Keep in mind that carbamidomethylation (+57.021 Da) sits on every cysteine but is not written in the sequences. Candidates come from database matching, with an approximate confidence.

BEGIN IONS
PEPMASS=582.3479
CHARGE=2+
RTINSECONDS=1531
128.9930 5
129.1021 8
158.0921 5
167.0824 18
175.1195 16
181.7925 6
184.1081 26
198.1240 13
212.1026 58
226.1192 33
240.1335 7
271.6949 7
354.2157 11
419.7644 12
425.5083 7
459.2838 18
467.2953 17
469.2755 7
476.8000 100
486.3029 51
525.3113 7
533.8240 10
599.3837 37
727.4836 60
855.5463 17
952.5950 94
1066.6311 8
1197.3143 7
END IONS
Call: PNPQKLPITR
Estimated probability: 0.99
Theoretical neutral mass: 1162.6822 Da
Mass error: -0.9 ppm
Explained intensity: 88%
Bonds covered: 7 of 9
Fragment annotation:
* 175.1195 = y1 +R
* 486.3029 = y4 +PIT
* 599.3837 = y5 +L
* 727.4836 = y6 +K
* 855.5463 = y7 +Q
* 952.5950 = y8 +P
* 476.8000 = y8++
* 1066.6311 = y9 +N
* 533.8240 = y9++
* 212.1026 = b2 +PN
* 158.0921 = y1-NH3
* 469.2755 = y4-NH3
* 419.7644 = y7-NH3++
* 525.3113 = y9-NH3++
* 184.1081 = a2
* 198.1240 = int. PQ-CO
* 226.1192 = int. PQ
* 354.2157 = int. PQK
* 467.2953 = int. PQKL

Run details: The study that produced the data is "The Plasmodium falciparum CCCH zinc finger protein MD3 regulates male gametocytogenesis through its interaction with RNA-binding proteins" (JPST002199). The study asks how the CCCH zinc finger protein MD3 controls male gametocyte development in Plasmodium falciparum. Proximity labelling (BioID) of MD3 in gametocytes, followed by mass spectrometry of the biotinylated proteins, was used to map its interaction network. Sample conditions: organism: Plasmodium falciparum. Proteolytic enzyme: trypsin. The method of fragmentation was HCD.